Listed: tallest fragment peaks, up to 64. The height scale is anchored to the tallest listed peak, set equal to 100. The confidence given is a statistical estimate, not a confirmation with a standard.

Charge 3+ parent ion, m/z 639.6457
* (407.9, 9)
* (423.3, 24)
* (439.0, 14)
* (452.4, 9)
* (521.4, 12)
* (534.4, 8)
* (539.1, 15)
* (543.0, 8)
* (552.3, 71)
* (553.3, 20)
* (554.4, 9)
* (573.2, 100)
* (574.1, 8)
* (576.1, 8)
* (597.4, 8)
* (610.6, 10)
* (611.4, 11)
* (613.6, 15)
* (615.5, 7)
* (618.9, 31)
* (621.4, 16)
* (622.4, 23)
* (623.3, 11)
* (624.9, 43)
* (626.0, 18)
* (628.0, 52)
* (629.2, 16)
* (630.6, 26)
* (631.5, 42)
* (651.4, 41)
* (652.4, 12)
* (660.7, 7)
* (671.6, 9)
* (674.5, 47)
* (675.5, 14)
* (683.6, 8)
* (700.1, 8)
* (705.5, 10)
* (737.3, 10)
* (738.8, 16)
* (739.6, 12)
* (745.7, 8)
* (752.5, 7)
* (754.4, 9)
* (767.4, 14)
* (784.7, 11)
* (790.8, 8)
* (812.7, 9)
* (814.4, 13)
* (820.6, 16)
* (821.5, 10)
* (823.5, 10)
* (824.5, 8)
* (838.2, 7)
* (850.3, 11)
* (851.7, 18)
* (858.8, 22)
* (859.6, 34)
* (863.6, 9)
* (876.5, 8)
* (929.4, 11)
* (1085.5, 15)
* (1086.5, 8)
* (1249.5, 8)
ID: EAPLKNGMFDYVEFTR
Confidence: very strong, 99%
PTMs: none | Formula: C87H129N21O26S | Precursor error: +0.7 ppm | Bonds covered: 7 of 15 | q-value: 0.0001 | Precursor neutral mass: 1915.915 Da | Order taken from the database: E1-A2, P3-M8, F14-R16
Peak labels: y6++ 407.9; y3 423.3; b5-H2O 521.4; y4-H2O 534.4; y8++ 539.1; y4 552.3; y4 iso1 553.3; y14+++ 573.2; b11-H2O++ 624.9; y5 651.4; y5 iso1 652.4; b12-H2O++ 674.5; b12++ 683.6; y6 814.4; b8-H2O 823.5; y14++ 858.8; y7 929.4; b11-NH3 1249.5

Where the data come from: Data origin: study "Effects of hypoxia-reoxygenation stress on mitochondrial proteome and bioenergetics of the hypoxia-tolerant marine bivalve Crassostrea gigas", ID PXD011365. The sample material stems from Magallana gigas. Protein digestion was performed with trypsin. Expect fragment mass errors of up to 0.5 m/z.